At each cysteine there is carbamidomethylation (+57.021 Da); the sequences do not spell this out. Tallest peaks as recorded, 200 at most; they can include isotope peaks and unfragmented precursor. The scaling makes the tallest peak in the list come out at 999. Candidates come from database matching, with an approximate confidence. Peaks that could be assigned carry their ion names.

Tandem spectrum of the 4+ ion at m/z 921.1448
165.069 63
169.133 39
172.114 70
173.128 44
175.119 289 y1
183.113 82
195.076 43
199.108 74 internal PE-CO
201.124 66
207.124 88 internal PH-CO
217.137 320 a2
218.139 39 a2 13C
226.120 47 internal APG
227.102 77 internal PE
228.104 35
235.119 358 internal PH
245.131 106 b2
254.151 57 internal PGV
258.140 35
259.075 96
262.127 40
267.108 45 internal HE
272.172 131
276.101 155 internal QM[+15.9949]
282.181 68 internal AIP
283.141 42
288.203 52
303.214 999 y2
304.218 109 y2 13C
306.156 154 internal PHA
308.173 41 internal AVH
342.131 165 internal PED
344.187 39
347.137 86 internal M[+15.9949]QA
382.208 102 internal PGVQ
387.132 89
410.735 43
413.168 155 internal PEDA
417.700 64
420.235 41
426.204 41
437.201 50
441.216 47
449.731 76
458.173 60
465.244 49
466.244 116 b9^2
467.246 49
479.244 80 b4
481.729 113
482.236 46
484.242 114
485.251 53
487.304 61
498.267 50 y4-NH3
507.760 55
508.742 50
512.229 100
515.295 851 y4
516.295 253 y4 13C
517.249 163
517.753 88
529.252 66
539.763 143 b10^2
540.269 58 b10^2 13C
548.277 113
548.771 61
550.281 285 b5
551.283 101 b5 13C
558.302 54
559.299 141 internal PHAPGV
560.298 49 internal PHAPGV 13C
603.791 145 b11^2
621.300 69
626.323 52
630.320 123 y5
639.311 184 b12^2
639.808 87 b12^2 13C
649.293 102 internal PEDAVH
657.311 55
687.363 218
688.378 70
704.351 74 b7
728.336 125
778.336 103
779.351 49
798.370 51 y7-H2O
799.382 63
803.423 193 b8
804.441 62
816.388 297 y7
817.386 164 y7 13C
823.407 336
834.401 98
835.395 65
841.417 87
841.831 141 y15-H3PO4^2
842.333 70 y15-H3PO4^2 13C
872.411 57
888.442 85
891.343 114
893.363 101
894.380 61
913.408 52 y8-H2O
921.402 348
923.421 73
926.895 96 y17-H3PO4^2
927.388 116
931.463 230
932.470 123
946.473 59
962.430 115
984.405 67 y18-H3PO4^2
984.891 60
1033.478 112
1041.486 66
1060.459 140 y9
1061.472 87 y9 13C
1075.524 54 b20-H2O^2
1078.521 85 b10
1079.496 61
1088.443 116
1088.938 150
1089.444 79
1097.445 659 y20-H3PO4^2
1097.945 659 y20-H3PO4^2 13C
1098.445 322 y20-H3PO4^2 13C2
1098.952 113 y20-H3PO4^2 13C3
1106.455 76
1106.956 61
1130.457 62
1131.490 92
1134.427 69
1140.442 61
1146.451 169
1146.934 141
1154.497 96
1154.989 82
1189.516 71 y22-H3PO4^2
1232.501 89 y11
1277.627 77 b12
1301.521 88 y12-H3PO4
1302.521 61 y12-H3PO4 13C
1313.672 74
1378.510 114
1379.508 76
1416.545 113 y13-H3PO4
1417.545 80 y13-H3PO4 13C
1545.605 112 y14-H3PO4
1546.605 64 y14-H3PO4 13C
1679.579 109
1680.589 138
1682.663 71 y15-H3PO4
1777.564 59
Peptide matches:
1. MLPHAPGVQM[+15.9949]QAIPEDAVHEDS[+79.9663]GDEDGEDPDKR	very high
Theoretical neutral mass: 3680.5396 Da
Share of listed intensity explained: 58%
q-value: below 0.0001
From protein: Histone deacetylase 2 (Hdac2, P70288)
Organism: Mus musculus
Precursor neutral mass: 3680.550 Da
Stretches of unproven order: M1-L2, P3-H4, P6-G7, I13-S22, G23-D24, E25-D26, G27-E28, P30-D31

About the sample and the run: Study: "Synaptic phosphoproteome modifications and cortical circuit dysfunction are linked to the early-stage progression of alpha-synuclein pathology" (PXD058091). Sampled organism(s): Mus musculus. Experimental condition: strain: C57; material: sensorimotor cortex homogenate; treatment: monomeric alpha-synuclein (control); time: 3 months post-injection; extract: phosphopeptide enrichment (PolyMAC). The digestion used trypsin. MS2 spectra: HCD, acquired on Orbitrap Fusion Lumos.